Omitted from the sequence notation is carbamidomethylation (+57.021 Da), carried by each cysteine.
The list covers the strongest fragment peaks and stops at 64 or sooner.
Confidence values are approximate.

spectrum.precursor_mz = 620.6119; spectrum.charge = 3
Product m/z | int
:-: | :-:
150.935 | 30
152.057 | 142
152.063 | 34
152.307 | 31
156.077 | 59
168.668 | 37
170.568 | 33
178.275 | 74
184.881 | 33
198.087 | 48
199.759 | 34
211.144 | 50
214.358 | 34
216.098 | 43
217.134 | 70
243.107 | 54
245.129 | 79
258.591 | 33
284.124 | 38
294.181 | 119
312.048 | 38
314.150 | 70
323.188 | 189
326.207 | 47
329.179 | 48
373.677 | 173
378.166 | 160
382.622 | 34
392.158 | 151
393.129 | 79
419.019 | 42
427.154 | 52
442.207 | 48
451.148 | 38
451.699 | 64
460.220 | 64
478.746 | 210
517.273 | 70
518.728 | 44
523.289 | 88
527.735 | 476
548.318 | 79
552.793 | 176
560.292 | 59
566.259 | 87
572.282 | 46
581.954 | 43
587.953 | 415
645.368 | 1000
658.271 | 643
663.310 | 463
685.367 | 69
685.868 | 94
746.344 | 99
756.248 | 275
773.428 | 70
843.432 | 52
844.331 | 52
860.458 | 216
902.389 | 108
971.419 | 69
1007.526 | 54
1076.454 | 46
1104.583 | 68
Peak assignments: none
Candidates, best first: unassigned
Observed mass: 1858.814 Da

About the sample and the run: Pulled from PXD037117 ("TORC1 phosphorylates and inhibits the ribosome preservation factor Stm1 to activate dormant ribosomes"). Organisms in this study: Saccharomyces cerevisiae and Homo sapiens. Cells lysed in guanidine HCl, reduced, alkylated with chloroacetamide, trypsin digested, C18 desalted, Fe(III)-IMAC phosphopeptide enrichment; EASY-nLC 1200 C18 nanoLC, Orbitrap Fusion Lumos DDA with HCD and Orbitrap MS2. Sample details: extract: phosphopeptides (Fe(III)-IMAC enrichment). Spectrometer: Orbitrap Fusion Lumos.